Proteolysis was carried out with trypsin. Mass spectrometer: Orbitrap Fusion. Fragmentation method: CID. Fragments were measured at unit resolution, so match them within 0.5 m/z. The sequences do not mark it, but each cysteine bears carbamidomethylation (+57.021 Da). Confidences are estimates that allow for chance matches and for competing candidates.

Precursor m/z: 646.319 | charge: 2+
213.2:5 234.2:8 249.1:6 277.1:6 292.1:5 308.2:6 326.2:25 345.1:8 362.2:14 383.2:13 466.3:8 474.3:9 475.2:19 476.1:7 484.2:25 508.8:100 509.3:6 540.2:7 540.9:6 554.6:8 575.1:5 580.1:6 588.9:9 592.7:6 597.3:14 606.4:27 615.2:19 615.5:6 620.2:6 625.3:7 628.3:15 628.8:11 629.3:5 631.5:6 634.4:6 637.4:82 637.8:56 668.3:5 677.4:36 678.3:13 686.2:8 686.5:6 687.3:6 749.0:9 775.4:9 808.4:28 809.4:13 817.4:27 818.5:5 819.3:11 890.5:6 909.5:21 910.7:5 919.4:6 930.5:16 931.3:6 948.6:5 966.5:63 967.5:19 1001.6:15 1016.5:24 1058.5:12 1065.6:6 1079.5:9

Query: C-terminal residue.
Lysine, written K.

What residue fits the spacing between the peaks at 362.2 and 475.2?
The separation is 113.0, consistent with leucine or isoleucine (L/I) at residue mass 113.1.

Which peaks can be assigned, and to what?
  213.2 b_2
  234.2 y_2
  308.2 b_3-H2O
  326.2 b_3
  345.1 y_3-NH3
  362.2 y_3
  383.2 b_4
  466.3 b_5-H2O
  475.2 y_4
  476.1 y_4 13C
  484.2 b_5
  588.9 y_11^2
  597.3 b_6-H2O
  606.4 y_5
  615.2 b_6
  637.4 precursor-H2O^2
  668.3 b_7-H2O
  677.4 y_6
  678.3 y_6 13C
  686.2 b_7
  808.4 y_7
  809.4 y_7 13C
  817.4 b_8
  818.5 b_8 13C
  909.5 y_8
  930.5 b_9
  966.5 y_9
  967.5 y_9 13C
  1058.5 b_10
  1079.5 y_10

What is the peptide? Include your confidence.
DPLGTMAMLQSK (confidence 0.99)

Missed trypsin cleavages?
No.

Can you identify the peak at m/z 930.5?
Ion: b_9. m/z: 930.5. Corresponds to the first 9 residues (DPLGTMAML), charge 1+.

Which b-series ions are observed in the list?
b2, b3, b4, b5, b6, b7, b8, b9 and b10.

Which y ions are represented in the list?
y2, y3, y4, y5, y6, y7, y8, y9, y10 and y11.